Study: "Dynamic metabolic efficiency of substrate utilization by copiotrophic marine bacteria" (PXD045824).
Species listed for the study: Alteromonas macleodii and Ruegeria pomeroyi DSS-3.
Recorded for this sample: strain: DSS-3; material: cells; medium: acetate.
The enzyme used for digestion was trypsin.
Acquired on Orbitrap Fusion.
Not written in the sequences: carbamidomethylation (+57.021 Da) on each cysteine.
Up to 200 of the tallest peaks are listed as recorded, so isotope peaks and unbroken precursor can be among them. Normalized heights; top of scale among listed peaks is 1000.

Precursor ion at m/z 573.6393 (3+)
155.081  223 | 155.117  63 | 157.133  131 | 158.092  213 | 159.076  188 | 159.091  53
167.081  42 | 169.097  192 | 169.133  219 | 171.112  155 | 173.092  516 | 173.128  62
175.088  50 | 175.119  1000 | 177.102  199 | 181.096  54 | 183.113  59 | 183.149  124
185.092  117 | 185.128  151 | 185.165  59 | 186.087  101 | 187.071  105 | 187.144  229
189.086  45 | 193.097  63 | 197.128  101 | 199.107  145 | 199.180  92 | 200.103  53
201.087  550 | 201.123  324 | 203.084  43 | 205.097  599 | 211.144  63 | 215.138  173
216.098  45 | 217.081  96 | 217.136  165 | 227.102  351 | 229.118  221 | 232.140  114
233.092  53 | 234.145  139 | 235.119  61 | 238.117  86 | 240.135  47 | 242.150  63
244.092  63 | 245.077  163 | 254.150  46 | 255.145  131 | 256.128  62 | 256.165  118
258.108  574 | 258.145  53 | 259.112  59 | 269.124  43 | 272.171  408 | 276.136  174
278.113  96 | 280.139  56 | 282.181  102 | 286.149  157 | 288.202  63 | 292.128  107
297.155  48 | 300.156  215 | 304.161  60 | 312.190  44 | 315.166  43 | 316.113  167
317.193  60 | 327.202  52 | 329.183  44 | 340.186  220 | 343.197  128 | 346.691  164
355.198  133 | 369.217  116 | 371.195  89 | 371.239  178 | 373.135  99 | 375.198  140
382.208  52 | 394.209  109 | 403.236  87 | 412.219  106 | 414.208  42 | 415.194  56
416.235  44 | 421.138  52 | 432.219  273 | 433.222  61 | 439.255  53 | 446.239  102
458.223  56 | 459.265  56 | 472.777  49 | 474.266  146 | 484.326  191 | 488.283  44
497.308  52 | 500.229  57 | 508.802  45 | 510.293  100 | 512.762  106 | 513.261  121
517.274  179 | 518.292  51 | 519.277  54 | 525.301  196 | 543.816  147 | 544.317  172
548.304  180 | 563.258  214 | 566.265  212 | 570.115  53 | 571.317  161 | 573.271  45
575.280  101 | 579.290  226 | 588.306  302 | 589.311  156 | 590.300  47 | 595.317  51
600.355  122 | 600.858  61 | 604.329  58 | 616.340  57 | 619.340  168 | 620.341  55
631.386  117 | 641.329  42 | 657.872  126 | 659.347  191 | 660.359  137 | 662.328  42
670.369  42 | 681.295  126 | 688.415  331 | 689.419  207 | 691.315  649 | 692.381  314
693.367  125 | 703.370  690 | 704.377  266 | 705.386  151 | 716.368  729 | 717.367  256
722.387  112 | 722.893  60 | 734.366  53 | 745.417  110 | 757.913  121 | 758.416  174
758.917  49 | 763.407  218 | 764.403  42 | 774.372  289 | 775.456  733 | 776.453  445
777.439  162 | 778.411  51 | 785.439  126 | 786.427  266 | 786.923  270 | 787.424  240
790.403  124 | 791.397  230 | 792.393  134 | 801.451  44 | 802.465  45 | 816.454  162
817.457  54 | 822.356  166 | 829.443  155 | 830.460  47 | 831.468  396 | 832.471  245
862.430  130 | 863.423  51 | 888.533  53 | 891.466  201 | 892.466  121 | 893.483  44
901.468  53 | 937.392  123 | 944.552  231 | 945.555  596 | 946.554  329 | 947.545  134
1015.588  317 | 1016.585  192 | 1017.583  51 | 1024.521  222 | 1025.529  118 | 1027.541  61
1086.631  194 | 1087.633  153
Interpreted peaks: 175.119 y1 +R, 304.161 y2 +E, 375.198 y3 +A, 488.283 y4 +I, 616.340 y5 +Q, 703.370 y6 +S, 831.468 y7 +K, 416.235 y7++, 944.552 y8 +L, 472.777 y8++, 1015.588 y9 +A, 1086.631 y10 +A, 543.816 y10++, 600.355 y11++ +L, 657.872 y12++ +D, 722.387 y13++ +E, 757.913 y14++ +A, 786.427 y15++ +G, 205.097 b2 +FG, 276.136 b3 +A, 158.092 y1-NH3, 286.149 y2-H2O, 177.102 a2, 256.165 internal-LAA, 300.156 internal-DLA, 316.113 internal-AED, 329.183 internal-SQI, 373.135 internal-GAED, 544.317 y10++ iso1, 600.858 y11++ iso1, 704.377 y6 iso1, 705.386 y6 iso2, 722.893 y13++ iso1, 758.416 y14++ iso1, 758.917 y14++ iso2, 786.923 y15++ iso1, 787.424 y15++ iso2, 832.471 y7 iso1, 1016.585 y9 iso1, 1017.583 y9 iso2, 1087.633 y10 iso1
Rank 1: FGAEDLAALKSQIAER
Confidence in the match: 0.99
Monoisotopic mass: 1717.8999 Da; Precursor error: -2.2 ppm; Share of listed intensity explained: 27%; Bond coverage: 15 of 15; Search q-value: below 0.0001
Probable co-eluting peptide: AEGLSGFLVPR (2+, m/z 573.32): 201.087 b2, 258.108 b3, 272.171 y2, 371.195 b4, 371.239 y3, 458.223 b5, 484.326 y4, 688.415 y6, 888.533 y8, 945.555 y9